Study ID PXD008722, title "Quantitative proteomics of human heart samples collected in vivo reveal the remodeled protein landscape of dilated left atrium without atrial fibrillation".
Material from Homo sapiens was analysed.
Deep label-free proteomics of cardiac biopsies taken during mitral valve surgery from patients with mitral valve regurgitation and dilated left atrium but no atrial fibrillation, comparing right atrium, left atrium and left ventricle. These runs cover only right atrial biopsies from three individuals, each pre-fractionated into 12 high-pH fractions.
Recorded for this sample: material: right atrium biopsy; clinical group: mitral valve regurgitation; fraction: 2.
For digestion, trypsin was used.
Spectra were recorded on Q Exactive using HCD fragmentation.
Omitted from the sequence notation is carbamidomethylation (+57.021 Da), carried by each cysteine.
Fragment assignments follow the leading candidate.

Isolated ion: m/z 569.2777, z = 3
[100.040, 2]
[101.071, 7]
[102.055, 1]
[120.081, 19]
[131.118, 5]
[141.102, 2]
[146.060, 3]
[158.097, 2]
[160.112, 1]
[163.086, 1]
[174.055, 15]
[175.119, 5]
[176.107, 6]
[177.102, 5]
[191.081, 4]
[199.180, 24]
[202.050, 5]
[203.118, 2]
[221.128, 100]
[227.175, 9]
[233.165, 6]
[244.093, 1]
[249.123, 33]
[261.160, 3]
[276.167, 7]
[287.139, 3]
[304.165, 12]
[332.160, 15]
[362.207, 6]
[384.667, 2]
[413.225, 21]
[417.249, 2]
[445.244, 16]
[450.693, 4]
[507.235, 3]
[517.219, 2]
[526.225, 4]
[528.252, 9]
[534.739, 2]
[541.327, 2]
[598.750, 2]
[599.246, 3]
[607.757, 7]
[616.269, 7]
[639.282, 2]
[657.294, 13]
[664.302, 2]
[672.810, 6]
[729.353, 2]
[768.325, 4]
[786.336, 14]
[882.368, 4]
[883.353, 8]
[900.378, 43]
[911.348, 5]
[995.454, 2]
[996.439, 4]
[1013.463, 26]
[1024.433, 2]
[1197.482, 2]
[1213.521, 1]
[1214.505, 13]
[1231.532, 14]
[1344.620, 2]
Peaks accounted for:
ion	m/z
Imm-E	102.055
Imm-F	120.081
y1	175.119
int(LI-CO)	199.180
a2	221.128
int(LI)	227.175
int(FL-CO)	233.165
int(NE)	244.093
b2	249.123
int(FL)	261.160
y2	276.167
int(IW[+31.9898]-CO)	304.165
int(IW[+31.9898])	332.160
b3	362.207
y6-H2O++	384.667
y3	413.225
int(LIW[+31.9898])	445.244
y7++	450.693
y8++	507.235
y4	528.252
y9-NH3++	607.757
y9++	616.269
y5-H2O	639.282
y5	657.294
y10-NH3++	664.302
y10++	672.810
y11++	729.353
y6-H2O	768.325
y6	786.336
y7-H2O	882.368
y7-NH3	883.353
y7	900.378
y8-H2O	995.454
y8-NH3	996.439
y8	1013.463
y9-H2O	1213.521
y9-NH3	1214.505
y9	1231.532
y10	1344.620
Interpretation: TFLIW[+31.9898]INEEDHTR
Match probability: 0.90
Modified residues: dioxidation on W5
Molecular formula: C76H112N20O25
Backbone bonds with an ion: 11 of 12
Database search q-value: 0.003
From protein: Creatine kinase S-type, mitochondrial (CKMT2, P17540)
Location: 258-270
Protein's organism: Homo sapiens
Neutral mass: 1704.811 Da